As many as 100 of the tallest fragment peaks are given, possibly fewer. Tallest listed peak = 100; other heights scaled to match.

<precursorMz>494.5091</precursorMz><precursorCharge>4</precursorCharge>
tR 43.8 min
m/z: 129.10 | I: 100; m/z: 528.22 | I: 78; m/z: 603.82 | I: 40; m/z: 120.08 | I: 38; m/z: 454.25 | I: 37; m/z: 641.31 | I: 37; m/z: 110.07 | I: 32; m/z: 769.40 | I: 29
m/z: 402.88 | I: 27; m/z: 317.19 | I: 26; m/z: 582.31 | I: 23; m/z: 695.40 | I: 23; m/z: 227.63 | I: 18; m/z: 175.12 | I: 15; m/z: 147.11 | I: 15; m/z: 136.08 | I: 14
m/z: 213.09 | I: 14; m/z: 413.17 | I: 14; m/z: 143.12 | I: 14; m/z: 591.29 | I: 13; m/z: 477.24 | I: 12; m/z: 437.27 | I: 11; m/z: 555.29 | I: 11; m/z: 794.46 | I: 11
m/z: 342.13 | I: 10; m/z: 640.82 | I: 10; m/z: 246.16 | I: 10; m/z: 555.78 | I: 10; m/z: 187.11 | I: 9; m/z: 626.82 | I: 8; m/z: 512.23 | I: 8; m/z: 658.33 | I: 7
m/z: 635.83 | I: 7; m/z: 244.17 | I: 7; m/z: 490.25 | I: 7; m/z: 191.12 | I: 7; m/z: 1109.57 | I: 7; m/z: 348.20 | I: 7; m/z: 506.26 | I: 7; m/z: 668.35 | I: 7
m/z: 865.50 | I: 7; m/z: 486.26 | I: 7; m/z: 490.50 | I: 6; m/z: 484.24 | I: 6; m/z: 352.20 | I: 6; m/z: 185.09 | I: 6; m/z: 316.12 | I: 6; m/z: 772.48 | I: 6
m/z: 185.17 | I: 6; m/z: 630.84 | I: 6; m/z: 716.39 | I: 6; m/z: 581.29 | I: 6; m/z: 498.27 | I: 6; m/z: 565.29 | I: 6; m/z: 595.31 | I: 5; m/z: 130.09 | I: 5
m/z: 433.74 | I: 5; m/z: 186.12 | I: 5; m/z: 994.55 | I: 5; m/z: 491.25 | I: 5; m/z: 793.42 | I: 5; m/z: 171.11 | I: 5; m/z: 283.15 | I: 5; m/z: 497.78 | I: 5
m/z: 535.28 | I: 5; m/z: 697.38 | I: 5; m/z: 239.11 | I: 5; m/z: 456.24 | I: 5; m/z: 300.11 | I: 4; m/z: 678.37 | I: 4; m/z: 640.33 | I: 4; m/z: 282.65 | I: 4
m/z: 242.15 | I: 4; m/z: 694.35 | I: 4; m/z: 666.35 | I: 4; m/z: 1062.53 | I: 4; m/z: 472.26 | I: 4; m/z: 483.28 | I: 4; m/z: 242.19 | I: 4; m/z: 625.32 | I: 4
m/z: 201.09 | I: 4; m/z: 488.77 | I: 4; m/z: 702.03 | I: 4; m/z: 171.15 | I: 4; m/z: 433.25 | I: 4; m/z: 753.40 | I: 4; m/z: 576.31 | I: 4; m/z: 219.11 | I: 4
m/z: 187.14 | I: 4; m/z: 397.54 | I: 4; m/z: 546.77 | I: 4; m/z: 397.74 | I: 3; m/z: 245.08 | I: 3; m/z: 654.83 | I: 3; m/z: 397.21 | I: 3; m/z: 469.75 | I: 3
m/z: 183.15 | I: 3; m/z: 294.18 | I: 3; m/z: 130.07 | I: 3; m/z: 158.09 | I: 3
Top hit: C(+39.99)RLDIKPDEAVLQHAAR - favoured
Precursor neutral mass: 1974.007 Da
Annotation:
- 110.07: imm H
- 143.12: int. AV-CO
- 158.09: y1-NH3
- 171.11: int. AV
- 175.12: y1
- 185.09: int. PD-CO
- 201.09: int. EA
- 213.09: int. PD
- 219.11: y4-NH3^2
- 227.63: y4^2
- 242.15: int. LQ
- 242.19: int. IK
- 245.08: int. DE
- 246.16: y2
- 283.15: y5-NH3^2
- 300.11: b2
- 316.12: int. DEA
- 317.19: y3
- 342.13: int. PDE
- 348.20: y6^2
- 397.74: y7^2
- 402.88: y11^3
- 413.17: int. PDEA
- 433.25: y8^2
- 433.74: b7^2
- 454.25: y4
- 483.28: y13^3
- 488.77: y9-H2O^2
- 490.25: parent-NH3^4
- 490.50: parent-NH3^4+i
- 491.25: b8^2
- 497.78: y9^2
- 512.23: int. PDEAV
- 528.22: b4
- 546.77: b9-H2O^2
- 555.29: y10^2
- 565.29: y5-NH3
- 582.31: y5
- 591.29: b10^2
- 595.31: y11-NH3^2
- 603.82: y11^2
- 625.32: int. PDEAVL
- 640.82: b11^2
- 641.31: b5
- 678.37: y6-NH3
- 695.40: y6
- 769.40: b6
- 794.46: y7
- 865.50: y8
- 994.55: y9
- 1109.57: y10

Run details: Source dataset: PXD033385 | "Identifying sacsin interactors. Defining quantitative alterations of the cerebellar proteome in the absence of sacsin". The study covers Homo sapiens and Mus musculus. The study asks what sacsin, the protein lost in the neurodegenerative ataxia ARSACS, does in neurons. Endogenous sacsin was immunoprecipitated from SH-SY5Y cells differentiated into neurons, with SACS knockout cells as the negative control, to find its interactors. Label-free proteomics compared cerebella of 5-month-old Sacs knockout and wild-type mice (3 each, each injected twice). Digested with trypsin. The method of fragmentation was HCD.